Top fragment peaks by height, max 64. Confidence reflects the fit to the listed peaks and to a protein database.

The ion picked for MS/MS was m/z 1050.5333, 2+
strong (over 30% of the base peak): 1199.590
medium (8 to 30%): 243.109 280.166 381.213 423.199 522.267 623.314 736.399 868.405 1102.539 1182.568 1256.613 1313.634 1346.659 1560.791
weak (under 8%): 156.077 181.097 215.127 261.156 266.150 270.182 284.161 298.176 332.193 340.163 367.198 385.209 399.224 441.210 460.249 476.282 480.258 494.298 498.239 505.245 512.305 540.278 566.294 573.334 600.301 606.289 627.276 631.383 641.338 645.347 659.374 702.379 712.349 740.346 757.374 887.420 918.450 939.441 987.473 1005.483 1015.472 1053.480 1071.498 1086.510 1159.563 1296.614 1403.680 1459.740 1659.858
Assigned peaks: 243.109 b2; 261.156 y2; 280.166 int(PTV-18); 298.176 int(PTV); 332.193 y3; 340.163 b3; 399.224 int(PTVT); 423.199 b4-18; 441.210 b4; 460.249 y4; 512.305 int(PTVTL); 522.267 b5-18; 540.278 b5; 573.334 y5; 600.301 y11^2; 623.314 b6-18; 659.374 int(PTVTLF); 702.379 y6; 736.399 b7-18; 918.450 y8; 987.473 y9-18; 1005.483 y9; 1102.539 y10; 1182.568 y11-17; 1199.590 y11; 1346.659 y12; 1459.740 y13; 1560.791 y14; 1659.858 y15
Peptide candidates: {"[Carbamidomethyl]-ANPTVTLFPPSSEELQANK": "75%", "something else": "25%"}
Measured neutral mass: 2099.052 Da

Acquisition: The sample derives from Homo sapiens. The study tests whether human amniotic fluid glycoproteins bind the macrophage galactose-type C-type lectin (MGL, CLEC10A), a possible immunoregulatory route during pregnancy. Amniotic fluid proteins were isolated by MGL pull-down and by the GalNAc-binding lectins WFL and VVL, and identified by LC-MS/MS. MGL-isolated proteins were also separated by gel into fractions. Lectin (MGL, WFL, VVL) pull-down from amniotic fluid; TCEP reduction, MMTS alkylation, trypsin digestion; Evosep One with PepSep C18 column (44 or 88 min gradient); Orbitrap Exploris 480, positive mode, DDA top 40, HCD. Experimental condition: material: amniotic fluid. Protease for the digest: trypsin. The spectra were recorded on Orbitrap Exploris 480.